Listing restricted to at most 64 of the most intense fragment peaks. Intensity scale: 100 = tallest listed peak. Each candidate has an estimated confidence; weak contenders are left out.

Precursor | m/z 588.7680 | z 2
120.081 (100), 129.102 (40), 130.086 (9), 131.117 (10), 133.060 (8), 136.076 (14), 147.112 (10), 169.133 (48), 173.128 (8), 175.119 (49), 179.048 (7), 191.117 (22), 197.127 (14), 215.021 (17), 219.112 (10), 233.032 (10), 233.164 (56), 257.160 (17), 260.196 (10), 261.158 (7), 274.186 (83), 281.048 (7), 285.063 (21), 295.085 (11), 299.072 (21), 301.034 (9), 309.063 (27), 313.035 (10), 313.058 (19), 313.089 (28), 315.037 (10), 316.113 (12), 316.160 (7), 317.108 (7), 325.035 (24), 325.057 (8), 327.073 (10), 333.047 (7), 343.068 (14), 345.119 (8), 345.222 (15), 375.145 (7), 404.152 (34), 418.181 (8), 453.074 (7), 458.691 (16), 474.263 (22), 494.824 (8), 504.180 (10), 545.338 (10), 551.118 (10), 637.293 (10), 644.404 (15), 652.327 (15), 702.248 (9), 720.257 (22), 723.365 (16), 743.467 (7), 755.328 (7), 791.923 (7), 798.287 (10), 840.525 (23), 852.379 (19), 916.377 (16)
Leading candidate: FIPVTDHSM[Oxidation]N
Certainty: 45%
Labelled peaks: 120.081 imm F; 133.060 y1; 233.164 a2; 261.158 b2; 458.691 y8^2+; 504.180 y4; 637.293 int(PVTDHS); 702.248 y6-H2O; 720.257 y6; 755.328 y7-CH4SO; 852.379 y8-CH4SO; 916.377 y8

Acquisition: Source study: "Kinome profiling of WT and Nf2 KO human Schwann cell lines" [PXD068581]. The biological material was derived from Homo sapiens. Sample conditions: strain: hTERT ipn02.3 2lambda Schwann cell line; material: cultured Schwann cells; genotype: NF2 knockout; clone: NF2 knockout clone 3; medium: DMEM with 10% fetal bovine serum; extract: multiplexed kinase inhibitor bead (MIB) enrichment. The enzyme used for digestion was trypsin. Fragmentation: HCD; instrument: Q Exactive HF.